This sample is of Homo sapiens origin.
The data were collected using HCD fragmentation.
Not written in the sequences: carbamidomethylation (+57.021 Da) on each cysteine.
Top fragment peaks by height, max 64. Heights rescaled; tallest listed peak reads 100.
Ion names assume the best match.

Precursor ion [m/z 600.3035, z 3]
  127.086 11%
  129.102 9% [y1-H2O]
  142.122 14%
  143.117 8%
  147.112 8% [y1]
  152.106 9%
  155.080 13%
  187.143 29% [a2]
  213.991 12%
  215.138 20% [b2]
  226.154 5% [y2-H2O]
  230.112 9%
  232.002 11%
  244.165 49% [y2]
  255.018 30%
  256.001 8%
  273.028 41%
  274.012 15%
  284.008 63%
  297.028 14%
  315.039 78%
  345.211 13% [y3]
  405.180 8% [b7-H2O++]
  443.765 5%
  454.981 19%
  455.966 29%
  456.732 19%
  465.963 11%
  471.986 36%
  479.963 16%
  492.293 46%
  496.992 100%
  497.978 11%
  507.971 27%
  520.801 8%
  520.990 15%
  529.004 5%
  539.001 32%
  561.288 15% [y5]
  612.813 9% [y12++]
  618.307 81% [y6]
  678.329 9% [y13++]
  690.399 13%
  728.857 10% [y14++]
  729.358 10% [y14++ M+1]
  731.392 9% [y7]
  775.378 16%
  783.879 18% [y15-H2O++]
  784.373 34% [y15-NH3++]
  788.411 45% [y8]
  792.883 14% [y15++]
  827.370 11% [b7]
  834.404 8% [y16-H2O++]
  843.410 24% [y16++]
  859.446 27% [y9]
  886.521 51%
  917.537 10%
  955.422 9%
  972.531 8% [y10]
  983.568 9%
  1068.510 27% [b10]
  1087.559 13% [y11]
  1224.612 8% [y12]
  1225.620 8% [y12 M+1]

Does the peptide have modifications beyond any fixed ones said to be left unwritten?
No, there is none to report.

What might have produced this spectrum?
LTQTMHDLAGLGSETPK, 99%

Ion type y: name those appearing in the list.
y1, y2, y3, y5, y6, y7, y8, y9, y10, y11, y12, y13, y14, y15 and y16.